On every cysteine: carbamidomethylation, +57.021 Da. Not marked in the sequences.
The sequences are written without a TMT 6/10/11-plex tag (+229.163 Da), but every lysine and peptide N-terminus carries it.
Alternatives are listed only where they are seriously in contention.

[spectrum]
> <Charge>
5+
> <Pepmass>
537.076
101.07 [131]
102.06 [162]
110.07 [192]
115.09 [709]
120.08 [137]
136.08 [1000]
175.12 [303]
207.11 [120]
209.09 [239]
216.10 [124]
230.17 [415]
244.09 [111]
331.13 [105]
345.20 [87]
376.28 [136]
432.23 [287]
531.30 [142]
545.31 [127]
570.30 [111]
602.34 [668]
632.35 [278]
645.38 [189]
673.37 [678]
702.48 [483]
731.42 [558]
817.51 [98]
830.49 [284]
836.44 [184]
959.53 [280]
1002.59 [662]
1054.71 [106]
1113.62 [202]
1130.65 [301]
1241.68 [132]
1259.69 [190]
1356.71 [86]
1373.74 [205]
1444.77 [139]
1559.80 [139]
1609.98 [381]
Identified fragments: y1 at 175.12; y4 at 702.48; y5 at 817.51; y7 at 1002.59; y8 at 1130.65; y9 at 1259.69; y10 at 1373.74; y11 at 1444.77; y12 at 1559.80; b1 at 345.20; b2 at 432.23; b3 at 545.31; b4 at 602.34; b5 at 673.37; b6 at 836.44; y8-NH3 at 1113.62; y9-H2O at 1241.68; y10-NH3 at 1356.71; a5 at 645.38; internal SQ at 216.10; internal QD at 244.09; internal SQD at 331.13; imm(Q) at 101.07; imm(E) at 102.06; imm(Y) at 136.08; cleaved tag at 230.17
Likeliest peptide: DSLGAYASQDANEQGQDLGKR
Posterior probability: 99%
PTMs: only the fixed ones
Theoretical neutral mass: 2680.3458 Da
Source protein: 182 kDa tankyrase-1-binding protein (TNKS1BP1, Q9C0C2)
Protein positions: 892-912

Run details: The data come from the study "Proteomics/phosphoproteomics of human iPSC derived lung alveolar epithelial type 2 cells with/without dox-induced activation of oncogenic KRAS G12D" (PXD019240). This sample is of Homo sapiens origin. Conditions of this sample: strain: iPSC line with NKX2-1 GFP and SFTPC tdTomato reporters; material: iPSC-derived alveolar epithelial type 2 cells; genotype: doxycycline-inducible KRAS G12D in AAVS1; extract: whole proteome; tmt mix: doxycycline vs vehicle. The proteins underwent trypsin digestion. MS instrument: Q Exactive HF-X. Multiply charged fragments may be listed at their singly charged m/z, since the data were charge-deconvoluted.